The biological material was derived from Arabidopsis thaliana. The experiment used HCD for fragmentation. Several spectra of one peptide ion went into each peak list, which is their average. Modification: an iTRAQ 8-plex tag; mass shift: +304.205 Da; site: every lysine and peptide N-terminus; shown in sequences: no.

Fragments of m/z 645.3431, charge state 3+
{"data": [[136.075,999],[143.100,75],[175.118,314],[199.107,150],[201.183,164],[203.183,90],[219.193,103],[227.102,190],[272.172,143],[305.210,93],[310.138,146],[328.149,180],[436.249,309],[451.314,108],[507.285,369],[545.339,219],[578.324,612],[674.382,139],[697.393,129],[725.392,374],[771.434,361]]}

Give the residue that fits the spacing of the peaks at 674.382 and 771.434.
Between the peaks lies a gap of 97.052, matching proline (P), for which the residue mass is 97.053.

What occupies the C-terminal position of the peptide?
Arginine, R.

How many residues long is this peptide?
The peptide has 15 residues.

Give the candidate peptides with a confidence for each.
MAAFYAGFPETVAVR
Conf.: very high, 99%
Could also be: -

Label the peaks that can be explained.
136.075 Imm-Y; 175.118 y1; 199.107 int(PE-CO); 227.102 int(PE); 305.210 whole tag; 310.138 int(PET-H2O); 328.149 int(PET); 436.249 b1; 507.285 b2; 545.339 y5; 578.324 b3; 674.382 y6; 697.393 a4; 725.392 b4; 771.434 y7

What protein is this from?
3-ketoacyl-CoA thiolase 2, peroxisomal (PED1, Q56WD9), residues 118 to 132.

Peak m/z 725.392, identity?
Ion b4 is the peak at m/z 725.392: the first 4 residues (MAAF), charge 1+.

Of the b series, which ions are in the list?
b1, b2, b3 and b4.

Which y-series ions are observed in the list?
y1, y5, y6 and y7.